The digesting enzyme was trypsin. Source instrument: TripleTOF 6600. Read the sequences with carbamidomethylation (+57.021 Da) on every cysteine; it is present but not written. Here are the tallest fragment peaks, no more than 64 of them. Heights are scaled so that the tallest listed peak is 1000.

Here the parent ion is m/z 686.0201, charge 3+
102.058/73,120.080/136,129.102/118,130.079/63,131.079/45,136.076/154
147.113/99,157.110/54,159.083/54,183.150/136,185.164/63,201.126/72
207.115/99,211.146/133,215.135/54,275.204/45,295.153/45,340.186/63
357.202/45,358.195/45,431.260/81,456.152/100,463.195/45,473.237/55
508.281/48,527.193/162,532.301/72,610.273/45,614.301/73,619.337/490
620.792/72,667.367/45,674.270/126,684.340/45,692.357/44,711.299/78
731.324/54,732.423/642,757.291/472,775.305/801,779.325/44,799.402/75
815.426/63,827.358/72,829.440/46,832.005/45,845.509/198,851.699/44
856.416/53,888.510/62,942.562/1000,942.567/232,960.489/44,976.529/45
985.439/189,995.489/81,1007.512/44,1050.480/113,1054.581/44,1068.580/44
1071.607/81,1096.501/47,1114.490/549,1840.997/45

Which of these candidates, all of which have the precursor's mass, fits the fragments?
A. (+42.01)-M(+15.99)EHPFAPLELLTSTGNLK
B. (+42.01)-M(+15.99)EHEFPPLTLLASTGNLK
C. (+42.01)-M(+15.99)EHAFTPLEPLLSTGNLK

(+42.01)-M(+15.99)EHAFTPLEPLLSTGNLK, candidate C.

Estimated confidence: almost certain
Fragment matches:
y9	942.562
b6	775.305
y7	732.423
b9	1114.490
y6	619.337
b6-H2O	757.291
y8	845.509
b8	985.439
b4	527.193
imm. F	120.080
PL-CO internal	183.150
PL internal	211.146
b5	674.270
y1-H2O	129.102
b3	456.152
y1	147.113
y10	1071.607
y4	431.260
y5	532.301
PLE internal	340.186
b4-CH4SO	463.195
y10-NH3	1054.581